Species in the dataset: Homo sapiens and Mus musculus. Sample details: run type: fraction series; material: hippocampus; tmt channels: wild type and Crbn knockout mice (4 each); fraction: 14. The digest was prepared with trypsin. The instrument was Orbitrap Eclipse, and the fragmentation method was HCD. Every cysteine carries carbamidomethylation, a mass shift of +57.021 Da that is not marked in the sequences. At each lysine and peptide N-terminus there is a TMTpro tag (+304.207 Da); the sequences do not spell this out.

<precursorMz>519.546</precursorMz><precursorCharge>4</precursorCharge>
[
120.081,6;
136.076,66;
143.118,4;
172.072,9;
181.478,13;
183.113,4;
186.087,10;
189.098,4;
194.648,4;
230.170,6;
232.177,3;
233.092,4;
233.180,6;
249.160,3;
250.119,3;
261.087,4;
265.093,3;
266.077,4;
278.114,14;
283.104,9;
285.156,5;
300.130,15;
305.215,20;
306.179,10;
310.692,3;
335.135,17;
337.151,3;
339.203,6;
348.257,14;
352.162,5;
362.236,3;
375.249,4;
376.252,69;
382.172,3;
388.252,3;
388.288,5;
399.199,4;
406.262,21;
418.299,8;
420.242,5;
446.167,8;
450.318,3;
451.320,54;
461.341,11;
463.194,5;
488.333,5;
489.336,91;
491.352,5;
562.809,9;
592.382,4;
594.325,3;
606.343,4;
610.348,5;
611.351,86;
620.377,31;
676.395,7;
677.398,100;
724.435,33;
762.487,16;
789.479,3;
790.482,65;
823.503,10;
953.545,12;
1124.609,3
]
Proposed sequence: ALMGLYNGQVLCK - near certain
Molecular formula: C80[13C]14H157N19[15N]4O24S2 | Theoretical neutral mass: 2074.1564 Da | Explained intensity: 80% | Taxon: Mus musculus | Measured neutral mass: 2074.155 Da | Stretches of unproven order: N7-G8
Peak assignments: 136.08 = imm. Y, 172.07 = internal NG, 186.09 = internal GQ, 250.12 = internal YN-CO, 278.11 = internal YN, 285.16 = internal GQV, 300.13 = internal NGQ, 305.22 = cleaved tag, 306.18 = y2++, 335.14 = internal YNG, 348.26 = a1, 376.25 = b1, 399.20 = internal NGQV, 451.32 = y1, 461.34 = a2, 463.19 = internal YNGQ, 489.34 = b2, 592.38 = a3, 594.33 = y2-NH3, 611.35 = y2, 620.38 = b3, 677.40 = b4, 724.44 = y3, 762.49 = a5, 790.48 = b5, 823.50 = y4, 953.55 = b6, 1124.61 = b8